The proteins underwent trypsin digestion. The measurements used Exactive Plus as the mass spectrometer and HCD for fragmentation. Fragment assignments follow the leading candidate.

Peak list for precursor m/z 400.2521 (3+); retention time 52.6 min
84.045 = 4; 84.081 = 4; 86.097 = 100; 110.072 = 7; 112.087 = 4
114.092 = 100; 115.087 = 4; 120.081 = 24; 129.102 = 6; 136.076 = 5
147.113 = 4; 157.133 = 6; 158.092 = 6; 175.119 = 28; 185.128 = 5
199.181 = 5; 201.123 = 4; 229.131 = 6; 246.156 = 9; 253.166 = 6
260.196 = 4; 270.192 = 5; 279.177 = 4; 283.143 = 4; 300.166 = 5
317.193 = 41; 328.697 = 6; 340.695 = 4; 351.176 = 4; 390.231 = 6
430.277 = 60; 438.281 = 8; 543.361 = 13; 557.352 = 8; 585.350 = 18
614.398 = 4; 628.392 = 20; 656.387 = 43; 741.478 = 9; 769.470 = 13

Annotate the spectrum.
86.097 -> imm L/I, 430.277 -> y4+, 656.387 -> b6+, 317.193 -> y3+, 175.119 -> y1+, 120.081 -> imm F, 628.392 -> a6+, 585.350 -> b5+, 543.361 -> y5+, 769.470 -> b7+, 246.156 -> y2+, 741.478 -> a7+, 438.281 -> b4+, 557.352 -> a5+, 253.166 -> b2-NH3+, 157.133 -> int. AI-CO, 158.092 -> y1-NH3+, 229.131 -> y2-NH3+, 328.697 -> b6++, 185.128 -> int. AI, 270.192 -> b2+, 300.166 -> y3-NH3+, 112.087 -> imm R-NH3, 614.398 -> y6+

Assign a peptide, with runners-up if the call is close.
1. LRPAFAILAAR [99%]

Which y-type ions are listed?
y1, y2, y3, y4, y5 and y6.

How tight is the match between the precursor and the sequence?
Error in ppm: -0.1 (calculated m/z 400.2521).

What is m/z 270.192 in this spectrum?
It is b2+ at m/z 270.192: the first 2 residues (LR), charge 1+.